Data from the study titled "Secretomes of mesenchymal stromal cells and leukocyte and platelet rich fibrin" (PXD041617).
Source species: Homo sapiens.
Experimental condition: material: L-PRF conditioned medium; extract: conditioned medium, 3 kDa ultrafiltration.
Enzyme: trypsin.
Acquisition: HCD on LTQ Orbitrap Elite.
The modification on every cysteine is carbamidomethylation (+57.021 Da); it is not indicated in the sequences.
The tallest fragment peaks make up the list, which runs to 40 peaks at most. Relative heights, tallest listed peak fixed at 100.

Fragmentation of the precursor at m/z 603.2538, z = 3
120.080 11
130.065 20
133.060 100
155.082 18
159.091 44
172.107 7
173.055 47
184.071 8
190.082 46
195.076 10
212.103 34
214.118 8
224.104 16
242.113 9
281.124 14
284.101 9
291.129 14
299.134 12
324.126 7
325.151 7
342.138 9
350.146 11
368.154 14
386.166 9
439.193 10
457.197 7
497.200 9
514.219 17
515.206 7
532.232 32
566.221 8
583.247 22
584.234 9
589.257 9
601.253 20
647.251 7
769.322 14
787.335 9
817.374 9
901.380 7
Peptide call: NPSSAGSWNSGSSGPGSTGN
Confidence: secure, 99%
Modifications: none
Formula: C71H106N24O32
Monoisotopic mass: 1806.7405 Da
Mass error: -0.5 ppm
Matched intensity: 81%
Backbone bonds with an ion: 12 of 19
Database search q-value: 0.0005
Protein: Fibrinogen alpha chain (FGA, P02671)
Residues: 288-307
Cleavage: one end was not made by the enzyme
Order taken from the database: N1-P2, A5-G6, S10-S13, P15-S17
Identified fragments:
120.080 11 unknown
130.065 20 unknown
133.060 100 y1
155.082 18 internal GP
159.091 44 imm(W)
172.107 7 unknown
173.055 47 y2-NH3
184.071 8 unknown
190.082 46 y2
195.076 10 b2-NH3
212.103 34 b2
214.118 8 unknown
224.104 16 internal SGP-H2O
242.113 9 internal SGP
281.124 14 b3-H2O
284.101 9 unknown
291.129 14 y3
299.134 12 b3
324.126 7 unknown
325.151 7 unknown
342.138 9 unknown
350.146 11 unknown
368.154 14 b4-H2O
386.166 9 b4
439.193 10 b5-H2O
457.197 7 unknown
497.200 9 b6-NH3
514.219 17 b6
515.206 7 y6-NH3
532.232 32 y6
566.221 8 unknown
583.247 22 b7-H2O
584.234 9 b7-NH3
589.257 9 y7
601.253 20 b7
647.251 7 unknown
769.322 14 b8-H2O
787.335 9 b8
817.374 9 unknown
901.380 7 b9